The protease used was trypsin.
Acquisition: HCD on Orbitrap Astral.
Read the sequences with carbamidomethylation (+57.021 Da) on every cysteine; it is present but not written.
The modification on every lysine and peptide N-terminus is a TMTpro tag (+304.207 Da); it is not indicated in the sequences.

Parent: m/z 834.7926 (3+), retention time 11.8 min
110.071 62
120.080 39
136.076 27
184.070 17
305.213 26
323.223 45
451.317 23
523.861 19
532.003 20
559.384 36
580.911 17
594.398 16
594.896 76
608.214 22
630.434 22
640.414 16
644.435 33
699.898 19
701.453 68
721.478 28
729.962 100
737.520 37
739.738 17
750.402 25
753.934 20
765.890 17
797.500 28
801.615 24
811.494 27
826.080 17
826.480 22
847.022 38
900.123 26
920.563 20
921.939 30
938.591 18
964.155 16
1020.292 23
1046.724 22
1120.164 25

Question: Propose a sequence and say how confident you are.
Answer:
* KPVIAAVNGYAFGGGCELA, very high, 99%

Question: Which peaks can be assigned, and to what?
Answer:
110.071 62 ?
120.080 39 imm F
136.076 27 imm Y
184.070 17 ?
305.213 26 cleaved tag
323.223 45 ?
451.317 23 ?
523.861 19 b4++
532.003 20 ?
559.384 36 b5++
580.911 17 ?
594.398 16 ?
594.896 76 b6++
608.214 22 ?
630.434 22 ?
640.414 16 ?
644.435 33 b7++
699.898 19 ?
701.453 68 b8++
721.478 28 ?
729.962 100 b9++
737.520 37 b1+
739.738 17 ?
750.402 25 ?
753.934 20 ?
765.890 17 ?
797.500 28 ?
801.615 24 ?
811.494 27 b10++
826.080 17 ?
826.480 22 ?
847.022 38 b11++
900.123 26 ?
920.563 20 b12++
921.939 30 ?
938.591 18 ?
964.155 16 ?
1020.292 23 ?
1046.724 22 b4+
1120.164 25 ?